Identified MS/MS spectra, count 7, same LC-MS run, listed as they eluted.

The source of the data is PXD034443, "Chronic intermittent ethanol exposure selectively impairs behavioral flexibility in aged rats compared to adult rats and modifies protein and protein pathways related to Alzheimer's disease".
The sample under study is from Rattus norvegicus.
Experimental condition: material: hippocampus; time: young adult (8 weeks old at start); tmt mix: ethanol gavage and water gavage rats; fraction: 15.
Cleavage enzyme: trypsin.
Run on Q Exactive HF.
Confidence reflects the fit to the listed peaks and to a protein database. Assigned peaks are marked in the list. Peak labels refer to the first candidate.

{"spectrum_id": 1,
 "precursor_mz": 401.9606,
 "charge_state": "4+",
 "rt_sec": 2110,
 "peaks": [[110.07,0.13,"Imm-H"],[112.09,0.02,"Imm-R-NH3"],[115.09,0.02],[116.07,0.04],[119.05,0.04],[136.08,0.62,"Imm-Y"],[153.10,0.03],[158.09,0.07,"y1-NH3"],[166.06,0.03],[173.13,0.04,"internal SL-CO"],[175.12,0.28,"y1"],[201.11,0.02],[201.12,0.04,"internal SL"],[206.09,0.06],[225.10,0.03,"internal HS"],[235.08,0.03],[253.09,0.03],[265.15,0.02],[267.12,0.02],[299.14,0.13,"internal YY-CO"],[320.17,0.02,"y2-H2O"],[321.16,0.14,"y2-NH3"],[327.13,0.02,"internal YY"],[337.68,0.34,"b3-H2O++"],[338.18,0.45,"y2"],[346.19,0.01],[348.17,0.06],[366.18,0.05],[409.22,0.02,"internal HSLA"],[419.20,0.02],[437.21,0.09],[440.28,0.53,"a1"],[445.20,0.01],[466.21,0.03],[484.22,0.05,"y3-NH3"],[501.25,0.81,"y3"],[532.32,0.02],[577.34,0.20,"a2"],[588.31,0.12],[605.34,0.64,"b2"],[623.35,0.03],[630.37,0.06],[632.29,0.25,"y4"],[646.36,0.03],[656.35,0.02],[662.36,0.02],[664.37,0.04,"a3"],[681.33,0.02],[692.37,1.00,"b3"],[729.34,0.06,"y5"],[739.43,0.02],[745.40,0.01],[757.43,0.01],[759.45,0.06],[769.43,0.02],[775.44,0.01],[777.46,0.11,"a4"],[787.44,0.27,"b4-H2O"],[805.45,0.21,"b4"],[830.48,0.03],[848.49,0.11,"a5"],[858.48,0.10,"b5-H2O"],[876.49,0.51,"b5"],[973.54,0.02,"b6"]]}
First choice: (tmtpro)-YHSLAPMYYR, probability 0.99
Elemental formula: C69[13C]7H110N16[15N]2O18S
Precursor error: -0.5 ppm
Intensity explained: 87%
Bonds covered: 8 of 9
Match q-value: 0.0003

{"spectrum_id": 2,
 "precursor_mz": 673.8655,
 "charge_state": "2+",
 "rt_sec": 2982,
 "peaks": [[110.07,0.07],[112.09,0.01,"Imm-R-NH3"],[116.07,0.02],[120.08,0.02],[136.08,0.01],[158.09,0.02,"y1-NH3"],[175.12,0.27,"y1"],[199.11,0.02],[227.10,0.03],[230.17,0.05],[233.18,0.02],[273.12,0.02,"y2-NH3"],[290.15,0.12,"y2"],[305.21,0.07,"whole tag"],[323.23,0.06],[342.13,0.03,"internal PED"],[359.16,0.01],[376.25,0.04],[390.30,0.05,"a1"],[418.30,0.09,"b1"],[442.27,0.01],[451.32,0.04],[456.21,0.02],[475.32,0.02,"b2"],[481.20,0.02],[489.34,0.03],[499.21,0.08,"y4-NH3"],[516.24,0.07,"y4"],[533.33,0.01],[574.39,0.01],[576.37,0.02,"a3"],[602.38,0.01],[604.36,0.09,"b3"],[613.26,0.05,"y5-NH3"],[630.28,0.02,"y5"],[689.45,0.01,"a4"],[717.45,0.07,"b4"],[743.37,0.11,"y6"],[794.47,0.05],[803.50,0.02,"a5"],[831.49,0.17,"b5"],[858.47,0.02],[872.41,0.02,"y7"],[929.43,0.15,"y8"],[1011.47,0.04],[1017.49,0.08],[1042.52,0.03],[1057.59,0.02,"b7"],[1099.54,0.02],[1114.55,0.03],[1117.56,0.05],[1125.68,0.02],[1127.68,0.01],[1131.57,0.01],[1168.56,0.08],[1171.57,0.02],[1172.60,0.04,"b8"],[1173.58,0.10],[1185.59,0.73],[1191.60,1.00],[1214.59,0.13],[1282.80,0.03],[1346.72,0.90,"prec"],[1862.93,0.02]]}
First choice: (tmtpro)-IGELNPEDR, probability 0.99
Elemental formula: C51[13C]7H96N14[15N]2O20
Precursor error: +0.2 ppm
Intensity explained: 46%
Bonds covered: 7 of 8
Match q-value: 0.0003

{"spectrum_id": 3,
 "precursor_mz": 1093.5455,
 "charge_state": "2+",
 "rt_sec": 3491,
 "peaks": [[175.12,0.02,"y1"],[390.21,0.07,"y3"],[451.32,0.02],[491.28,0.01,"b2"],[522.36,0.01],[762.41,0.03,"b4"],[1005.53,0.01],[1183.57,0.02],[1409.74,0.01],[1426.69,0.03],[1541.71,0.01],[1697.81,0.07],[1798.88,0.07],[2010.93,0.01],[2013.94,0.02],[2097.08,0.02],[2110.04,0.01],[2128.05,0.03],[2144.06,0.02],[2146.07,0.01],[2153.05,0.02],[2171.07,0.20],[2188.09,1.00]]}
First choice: (tmtpro)-ADRDQYELLC(cam)LDNTR, probability 0.90
Elemental formula: C85[13C]7H149N25[15N]2O32S
Precursor error: +0.3 ppm
Intensity explained: 8%
Bonds covered: 4 of 14
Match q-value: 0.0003

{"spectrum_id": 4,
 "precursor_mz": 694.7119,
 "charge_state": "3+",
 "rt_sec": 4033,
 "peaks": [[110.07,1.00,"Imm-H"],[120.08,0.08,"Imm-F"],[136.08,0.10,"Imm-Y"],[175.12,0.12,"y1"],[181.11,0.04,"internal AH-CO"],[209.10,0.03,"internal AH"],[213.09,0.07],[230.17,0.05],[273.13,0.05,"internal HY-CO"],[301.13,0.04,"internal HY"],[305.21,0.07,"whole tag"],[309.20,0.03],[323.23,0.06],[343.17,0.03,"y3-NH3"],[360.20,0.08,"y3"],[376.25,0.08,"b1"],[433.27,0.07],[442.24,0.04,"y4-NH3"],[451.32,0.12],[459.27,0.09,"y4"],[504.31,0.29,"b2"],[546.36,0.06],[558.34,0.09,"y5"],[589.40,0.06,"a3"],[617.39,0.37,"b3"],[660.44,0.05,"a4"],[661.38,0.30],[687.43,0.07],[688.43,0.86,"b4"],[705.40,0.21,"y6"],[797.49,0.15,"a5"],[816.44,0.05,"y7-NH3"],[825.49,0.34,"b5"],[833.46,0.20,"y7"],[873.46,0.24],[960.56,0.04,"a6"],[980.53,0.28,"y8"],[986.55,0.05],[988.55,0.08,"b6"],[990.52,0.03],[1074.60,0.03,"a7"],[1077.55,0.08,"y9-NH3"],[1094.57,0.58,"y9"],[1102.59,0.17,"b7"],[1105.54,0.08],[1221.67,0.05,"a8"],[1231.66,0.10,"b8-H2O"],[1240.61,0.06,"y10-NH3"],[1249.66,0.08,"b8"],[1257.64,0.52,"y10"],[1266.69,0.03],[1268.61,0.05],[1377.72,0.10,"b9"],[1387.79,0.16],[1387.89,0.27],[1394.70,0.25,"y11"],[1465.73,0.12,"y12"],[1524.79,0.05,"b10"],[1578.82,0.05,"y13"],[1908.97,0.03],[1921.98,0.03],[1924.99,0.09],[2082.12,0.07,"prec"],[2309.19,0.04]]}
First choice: (tmtpro)-AQLAHYNFQFVVGQR, probability 0.99
Elemental formula: C90[13C]7H145N25[15N]2O24
Precursor error: +0.4 ppm
Intensity explained: 79%
Bonds covered: 13 of 14
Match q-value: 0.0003

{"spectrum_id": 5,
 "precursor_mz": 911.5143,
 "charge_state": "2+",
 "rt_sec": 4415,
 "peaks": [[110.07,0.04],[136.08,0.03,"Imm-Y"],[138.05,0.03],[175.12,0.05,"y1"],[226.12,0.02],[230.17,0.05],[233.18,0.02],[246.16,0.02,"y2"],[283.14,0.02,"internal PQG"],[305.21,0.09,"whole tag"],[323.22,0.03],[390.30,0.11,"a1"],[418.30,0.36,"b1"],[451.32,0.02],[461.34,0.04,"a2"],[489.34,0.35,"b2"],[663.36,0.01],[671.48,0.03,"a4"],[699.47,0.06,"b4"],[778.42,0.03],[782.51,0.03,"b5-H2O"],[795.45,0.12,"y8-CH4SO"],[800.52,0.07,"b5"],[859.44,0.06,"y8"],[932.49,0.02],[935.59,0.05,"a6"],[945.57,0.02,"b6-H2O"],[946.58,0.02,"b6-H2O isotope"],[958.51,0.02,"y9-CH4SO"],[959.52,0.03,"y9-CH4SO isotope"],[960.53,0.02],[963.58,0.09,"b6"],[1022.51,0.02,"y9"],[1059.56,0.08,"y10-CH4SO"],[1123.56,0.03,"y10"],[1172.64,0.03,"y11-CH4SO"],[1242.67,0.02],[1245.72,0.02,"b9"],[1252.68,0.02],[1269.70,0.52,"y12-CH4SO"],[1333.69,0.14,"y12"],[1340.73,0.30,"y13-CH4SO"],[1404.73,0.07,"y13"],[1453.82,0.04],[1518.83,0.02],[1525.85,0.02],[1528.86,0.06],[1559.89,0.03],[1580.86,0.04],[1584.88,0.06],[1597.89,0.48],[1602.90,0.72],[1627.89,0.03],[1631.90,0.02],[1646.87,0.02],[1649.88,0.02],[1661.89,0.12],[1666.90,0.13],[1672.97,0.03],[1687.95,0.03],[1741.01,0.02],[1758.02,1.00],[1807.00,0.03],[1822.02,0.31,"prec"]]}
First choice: (tmtpro)-LAPITYPQGLAM(ox)AR, probability 0.99
Elemental formula: C76[13C]7H137N19[15N]2O22S
Precursor error: -0.2 ppm
Intensity explained: 49%
Bonds covered: 8 of 13
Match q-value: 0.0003

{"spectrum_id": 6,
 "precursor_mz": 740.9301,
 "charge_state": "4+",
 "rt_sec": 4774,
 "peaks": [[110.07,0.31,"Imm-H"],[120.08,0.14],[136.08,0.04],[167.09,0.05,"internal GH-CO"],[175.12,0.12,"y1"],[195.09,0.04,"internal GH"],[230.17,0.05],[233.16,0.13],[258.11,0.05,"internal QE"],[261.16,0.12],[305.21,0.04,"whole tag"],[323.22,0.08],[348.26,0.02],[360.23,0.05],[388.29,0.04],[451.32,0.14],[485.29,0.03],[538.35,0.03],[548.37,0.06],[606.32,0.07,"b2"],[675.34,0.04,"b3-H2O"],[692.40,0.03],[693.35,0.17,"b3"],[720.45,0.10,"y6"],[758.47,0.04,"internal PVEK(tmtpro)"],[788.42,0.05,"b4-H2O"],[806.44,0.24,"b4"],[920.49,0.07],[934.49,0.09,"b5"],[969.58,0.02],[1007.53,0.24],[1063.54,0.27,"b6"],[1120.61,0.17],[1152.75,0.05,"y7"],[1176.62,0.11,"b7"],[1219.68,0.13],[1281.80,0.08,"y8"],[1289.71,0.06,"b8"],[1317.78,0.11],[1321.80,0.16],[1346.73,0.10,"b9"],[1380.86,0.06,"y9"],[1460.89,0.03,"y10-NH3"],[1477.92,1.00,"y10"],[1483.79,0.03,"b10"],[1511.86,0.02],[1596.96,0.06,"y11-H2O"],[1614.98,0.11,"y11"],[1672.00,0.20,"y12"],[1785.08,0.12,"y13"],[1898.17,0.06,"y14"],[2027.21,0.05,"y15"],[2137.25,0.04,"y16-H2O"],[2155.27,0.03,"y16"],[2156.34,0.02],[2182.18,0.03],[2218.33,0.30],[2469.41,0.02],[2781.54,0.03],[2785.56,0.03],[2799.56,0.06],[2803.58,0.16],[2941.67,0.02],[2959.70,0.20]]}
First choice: (tmtpro)-WDSIQELLGHPVEK(tmtpro)PVVLHR, probability 0.99
Elemental formula: C124[13C]14H220N32[15N]4O35
Precursor error: +0.7 ppm
Intensity explained: 58%
Bonds covered: 14 of 19
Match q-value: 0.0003

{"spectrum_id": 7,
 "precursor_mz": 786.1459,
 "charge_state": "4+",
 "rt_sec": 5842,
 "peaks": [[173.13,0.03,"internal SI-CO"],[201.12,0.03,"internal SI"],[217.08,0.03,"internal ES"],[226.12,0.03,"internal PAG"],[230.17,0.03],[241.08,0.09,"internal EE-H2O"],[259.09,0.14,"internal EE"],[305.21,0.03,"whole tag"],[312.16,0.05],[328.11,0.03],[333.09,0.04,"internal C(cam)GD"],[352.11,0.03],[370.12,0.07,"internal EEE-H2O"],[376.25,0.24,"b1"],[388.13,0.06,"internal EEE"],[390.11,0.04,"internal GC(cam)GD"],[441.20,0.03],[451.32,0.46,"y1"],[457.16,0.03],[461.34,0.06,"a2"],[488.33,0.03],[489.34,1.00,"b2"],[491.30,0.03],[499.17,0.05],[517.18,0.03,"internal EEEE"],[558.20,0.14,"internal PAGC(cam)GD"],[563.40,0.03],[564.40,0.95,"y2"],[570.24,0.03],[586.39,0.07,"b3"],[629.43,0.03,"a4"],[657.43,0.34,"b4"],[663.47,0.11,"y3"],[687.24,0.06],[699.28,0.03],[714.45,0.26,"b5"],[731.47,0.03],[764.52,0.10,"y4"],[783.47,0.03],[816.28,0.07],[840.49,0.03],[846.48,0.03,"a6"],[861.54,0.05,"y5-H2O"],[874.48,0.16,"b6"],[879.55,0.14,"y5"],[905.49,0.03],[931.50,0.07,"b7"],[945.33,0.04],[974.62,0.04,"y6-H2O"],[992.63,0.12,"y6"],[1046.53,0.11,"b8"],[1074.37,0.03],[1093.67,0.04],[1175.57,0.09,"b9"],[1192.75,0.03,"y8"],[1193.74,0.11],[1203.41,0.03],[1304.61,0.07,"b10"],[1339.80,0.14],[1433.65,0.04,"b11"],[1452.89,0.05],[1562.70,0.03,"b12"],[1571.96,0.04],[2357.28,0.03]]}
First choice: (tmtpro)-AIPAGC(cam)GDEEEEEEESILDTVLK(tmtpro), probability 0.99
Elemental formula: C121[13C]14H219N27[15N]4O51S
Precursor error: -0.7 ppm
Intensity explained: 82%
Bonds covered: 19 of 22
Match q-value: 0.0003